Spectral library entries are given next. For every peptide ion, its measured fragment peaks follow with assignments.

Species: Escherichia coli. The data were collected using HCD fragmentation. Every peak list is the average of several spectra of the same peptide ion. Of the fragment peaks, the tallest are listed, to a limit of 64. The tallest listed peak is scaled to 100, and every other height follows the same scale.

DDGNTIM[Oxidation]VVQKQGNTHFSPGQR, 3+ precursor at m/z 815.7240
129.102: 42.5 / 136.076: 31.0 / 171.113: 24.1
175.119: 18.8 = y1 / 178.054: 16.8 / 210.025: 15.1
218.150: 14.1 / 231.062: 15.7 = b2 / 457.253: 19.4 = y4
485.163: 21.3 = b5-18 / 503.174: 26.3 = b5 / 544.284: 31.5 = y5
598.248: 16.1 = b6-18 / 678.840: 23.4 = y12(2+) / 682.352: 14.2
691.351: 34.9 = y6 / 734.357: 20.2 = y13-17(2+) / 739.374: 23.8
742.867: 20.4 = y13(2+) / 777.378: 14.6 = y21(3+) / 782.071: 37.2
782.408: 60.0 / 783.063: 21.8 / 788.398: 29.8
789.385: 15.7 / 792.403: 39.3 = y14(2+) / 794.389: 41.9 = prec-64(3+)
798.378: 41.2 / 803.407: 73.9 / 809.404: 37.6
809.738: 88.5 / 810.060: 100.0 = prec-17(3+) / 841.938: 30.7 = y15(2+)
883.455: 43.7 = y16-64(2+) / 915.468: 62.8 = y16(2+) / 916.485: 31.5
940.497: 23.3 / 971.992: 26.0 = y17(2+)
Est. probability: 99%

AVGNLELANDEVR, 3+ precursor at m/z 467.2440
100.112: 64.0 / 102.055: 38.0 = immonium E / 110.072: 38.2
115.087: 9.3 / 120.081: 63.7 / 124.502: 10.4
124.522: 15.4 / 124.529: 15.6 / 129.102: 23.3
130.086: 14.3 / 136.076: 30.3 / 143.118: 100.0 = a2
147.113: 18.5 / 157.133: 25.7 / 158.092: 15.5 = y1-17
169.097: 9.6 / 169.133: 12.0 / 171.113: 29.9 = b2
172.072: 30.7 / 173.128: 9.1 / 175.119: 59.4 = y1
183.113: 9.0 / 185.128: 20.1 / 186.087: 13.2
197.128: 12.0 / 215.139: 10.7 / 219.149: 9.5
228.134: 11.6 = b3 / 240.134: 19.7 / 253.093: 47.3
257.124: 15.1 / 257.160: 11.9 = y2-17 / 274.187: 50.7 = y2
285.155: 21.2 = int GNL / 288.202: 9.4 / 333.188: 20.1
336.130: 60.7 / 339.166: 15.8 / 342.177: 11.5 = b4
354.141: 46.5 / 356.193: 11.2 / 369.176: 9.7
385.220: 10.0 = y3-18 / 397.172: 9.5 / 403.230: 33.1 = y3
410.239: 9.0 / 449.215: 10.7 / 455.261: 15.1 = b5
493.219: 67.6 / 518.256: 32.8 = y4 / 567.274: 11.6 = b6-17
584.304: 10.7 = b6 / 597.298: 29.2 / 597.347: 12.4
606.303: 41.5 = y11-18(2+) / 615.273: 20.5 = y5-17 / 632.299: 77.0 = y5
643.346: 15.7 / 668.336: 44.4 / 686.310: 17.8 = y6-17
703.336: 58.7 = y6 / 795.437: 22.0 / 816.421: 34.7 = y7
861.493: 43.9
Est. probability: 99%

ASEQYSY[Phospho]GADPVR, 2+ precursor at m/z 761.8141
110.072: 33.4 / 124.380: 14.5 / 124.399: 29.9
124.405: 20.7 / 124.411: 38.5 / 124.415: 47.5
124.424: 64.2 / 124.430: 36.5 / 124.434: 71.5
124.441: 43.9 / 124.448: 86.1 / 124.455: 98.5
124.464: 66.7 / 124.469: 24.9 / 124.474: 53.5
124.479: 32.2 / 124.487: 16.8 / 124.492: 8.9
124.495: 27.5 / 124.501: 13.4 / 124.506: 33.0
124.513: 29.3 / 124.518: 34.9 / 124.530: 23.6
124.534: 41.0 / 124.549: 23.4 / 129.103: 21.0
131.082: 15.3 = a2 / 136.062: 24.8 / 136.076: 10.8 = immonium Y
141.066: 8.2 = b2-18 / 147.113: 9.0 / 158.093: 12.6 = y1-17
175.120: 34.0 = y1 / 181.109: 13.5 / 192.077: 15.7
209.104: 66.0 / 230.151: 29.4 / 240.098: 13.0
244.166: 29.9 / 251.069: 29.3 / 258.109: 11.7
270.109: 16.5 = b3-18 / 305.146: 11.2 / 308.172: 26.2
345.142: 10.3 / 361.199: 50.4 / 371.241: 92.8 = y3
428.037: 9.4 / 486.268: 12.0 = y4 / 497.789: 18.1
497.844: 8.4 / 497.985: 8.1 / 535.211: 9.6
575.268: 8.5 / 575.739: 9.6 / 614.325: 24.6 = y6
635.322: 13.0 / 653.332: 36.9 / 663.315: 20.3
681.326: 100.0 / 712.880: 45.3 / 944.390: 54.3 = y8
1107.453: 44.1 = y9
Est. probability: 95%

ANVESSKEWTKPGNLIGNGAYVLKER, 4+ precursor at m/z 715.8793
199.182: 10.9 = int LI-28 / 200.141: 9.0 = int NL-28 / 201.125: 8.6 = int VE-28
209.093: 8.6 / 214.120: 7.8 = int NV / 215.141: 12.2
226.121: 12.4 / 227.178: 10.3 = int LI / 228.136: 11.0 = int NL
229.120: 8.4 = int VE / 235.120: 8.6 / 235.146: 7.6
240.137: 8.7 / 269.128: 10.5 = int PGN / 304.165: 7.8 = y2
343.165: 7.6 = int NVE / 382.212: 11.7 = int PGNL / 404.244: 11.7 = y6(2+)
414.202: 7.5 = b4 / 432.263: 17.4 = y3 / 486.249: 9.6
514.774: 10.4 / 534.302: 11.4 = y15(3+) / 545.348: 36.3 = y4
552.299: 8.3 / 553.807: 9.0 = y10(2+) / 575.755: 20.9
610.348: 7.6 = y11(2+) / 639.292: 17.0 / 644.415: 28.5 = y5
669.866: 8.7 / 675.854: 100.0 / 684.856: 7.4
698.365: 11.7 = b7-18 / 703.369: 8.7 / 706.887: 13.5
707.380: 10.9 / 707.867: 7.4 = b13(2+) / 710.341: 9.6
711.633: 7.8 = prec-17(4+) / 711.881: 9.8 = prec-17(4+) M+1 / 792.437: 8.0 = y15-17(2+)
800.950: 34.4 = y15(2+) / 807.480: 33.1 = y6 / 816.448: 10.4 = y22(3+)
845.415: 7.8 = b8 / 857.415: 10.5 / 859.465: 12.8 = y23(3+)
860.128: 11.7 / 863.293: 9.4 / 886.405: 9.0
892.488: 9.9 = y24(3+) / 935.531: 12.8 = y8 / 970.487: 8.8
999.485: 10.3 / 1049.580: 8.1 = y9 / 1099.573: 9.0
1106.603: 37.8 = y10 / 1117.571: 7.7 / 1132.544: 8.5 = b10
1133.555: 10.0 = b10 M+1 / 1150.508: 24.0 / 1190.578: 18.4
1219.680: 8.6 = y11
Est. probability: 99%

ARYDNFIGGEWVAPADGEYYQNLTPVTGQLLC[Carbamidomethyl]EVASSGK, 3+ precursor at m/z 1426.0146
136.076: 6.9 = immonium Y / 159.092: 7.5 = immonium W / 169.134: 8.5 = int PV-28
175.120: 5.7 / 197.129: 7.0 = int PV / 204.135: 8.9 = y2
284.125: 10.1 = int PAD / 286.141: 10.8 / 291.167: 15.3 = y3
292.130: 5.1 = int YQ / 302.796: 7.8 / 378.199: 23.3 = y4
449.236: 29.2 = y5 / 468.247: 6.4 / 470.189: 13.0 = int PADGE
482.263: 6.2 / 506.237: 11.6 = b4 / 548.305: 12.2 = y6
565.274: 5.6 / 581.332: 5.8 / 596.343: 5.9 = int PVTGQL
633.253: 10.5 = int PADGEY / 677.349: 9.9 = y7 / 753.337: 12.2
767.348: 8.5 = b6 / 773.403: 22.3 = y15(2+) / 796.317: 6.3
823.927: 5.5 = y16(2+) / 837.379: 28.6 = y8 / 852.438: 9.0 = a7
880.434: 26.1 = b7 / 882.374: 15.1 / 924.375: 10.1
937.454: 7.5 = b8 / 950.465: 22.9 = y9 / 981.449: 13.2
998.504: 5.7 / 1038.419: 9.4 / 1063.548: 14.8 = y10
1080.520: 7.4 / 1097.567: 6.4 / 1123.520: 28.6 = b10
1151.501: 11.6 / 1195.543: 7.6 / 1222.542: 5.1
1234.542: 5.0 / 1235.531: 6.7 / 1248.630: 22.8 = y12
1253.557: 5.2 / 1308.619: 5.2 / 1309.603: 17.8 = b11
1349.677: 28.5 = y13 / 1380.673: 19.8 = a12 / 1399.177: 5.4 = y26(2+)
1408.668: 55.9 = b12 / 1448.741: 5.1 = y14 / 1451.710: 16.0 = a13
1479.706: 83.4 = b13 / 1545.799: 100.0 = y15 / 1646.846: 25.3 = y16
1759.934: 5.5 = y17 / 1762.827: 7.8 = b16 / 1851.865: 6.1
1873.976: 5.7 = y18
Est. probability: 99%